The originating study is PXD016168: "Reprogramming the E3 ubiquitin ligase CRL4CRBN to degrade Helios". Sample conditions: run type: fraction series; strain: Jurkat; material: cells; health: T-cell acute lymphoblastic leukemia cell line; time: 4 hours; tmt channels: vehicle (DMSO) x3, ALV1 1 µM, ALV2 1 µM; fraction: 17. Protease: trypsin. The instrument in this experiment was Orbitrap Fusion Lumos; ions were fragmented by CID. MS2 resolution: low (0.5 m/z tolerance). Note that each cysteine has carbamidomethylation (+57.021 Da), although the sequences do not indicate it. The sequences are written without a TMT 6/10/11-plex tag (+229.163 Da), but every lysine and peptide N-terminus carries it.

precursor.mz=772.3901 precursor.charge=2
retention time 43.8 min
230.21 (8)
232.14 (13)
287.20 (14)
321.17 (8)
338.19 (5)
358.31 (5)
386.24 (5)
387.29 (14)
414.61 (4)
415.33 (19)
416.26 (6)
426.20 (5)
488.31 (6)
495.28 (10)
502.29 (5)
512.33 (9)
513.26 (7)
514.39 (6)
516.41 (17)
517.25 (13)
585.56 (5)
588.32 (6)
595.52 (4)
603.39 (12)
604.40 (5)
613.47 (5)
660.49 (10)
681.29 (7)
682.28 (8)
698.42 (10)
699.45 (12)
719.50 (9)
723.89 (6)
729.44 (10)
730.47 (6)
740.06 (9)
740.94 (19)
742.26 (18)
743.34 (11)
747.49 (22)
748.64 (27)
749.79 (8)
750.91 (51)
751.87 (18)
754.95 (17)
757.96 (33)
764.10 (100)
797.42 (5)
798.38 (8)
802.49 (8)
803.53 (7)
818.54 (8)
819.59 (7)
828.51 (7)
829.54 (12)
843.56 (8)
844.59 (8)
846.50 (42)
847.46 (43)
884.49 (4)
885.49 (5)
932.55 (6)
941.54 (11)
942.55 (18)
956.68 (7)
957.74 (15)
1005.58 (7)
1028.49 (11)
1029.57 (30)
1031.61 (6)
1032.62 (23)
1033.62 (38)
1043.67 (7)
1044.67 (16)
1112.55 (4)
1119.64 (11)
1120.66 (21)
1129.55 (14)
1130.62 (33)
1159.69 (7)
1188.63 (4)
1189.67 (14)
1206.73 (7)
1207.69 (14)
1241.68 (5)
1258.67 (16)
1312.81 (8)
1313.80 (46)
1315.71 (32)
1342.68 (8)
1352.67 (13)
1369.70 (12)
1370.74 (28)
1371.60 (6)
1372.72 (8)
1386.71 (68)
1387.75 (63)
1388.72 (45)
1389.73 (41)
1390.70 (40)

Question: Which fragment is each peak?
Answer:
mz,ion
338.19,y2
512.33,y4
698.42,y5
797.42,y6
884.49,y7
941.54,y8
1028.49,y9
1129.55,y10
287.20,b1
415.33,b2
516.41,b3
603.39,b4
660.49,b5
747.49,b6
846.50,b7
1032.62,b8
1119.64,b9
1206.73,b10
1369.70,b11
321.17,y2-NH3
495.28,y4-NH3
681.29,y5-NH3
1112.55,y10-NH3
585.56,b4-H2O
729.44,b6-H2O
828.51,b7-H2O
829.54,b7-NH3
1188.63,b10-H2O
1189.67,b10-NH3
1352.67,b11-NH3
387.29,a2
488.31,a3
719.50,a6
818.54,a7
416.26,b2 isotope
604.40,b4 isotope

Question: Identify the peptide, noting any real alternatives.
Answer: GQTSGSVWSSYR (prob. 0.99)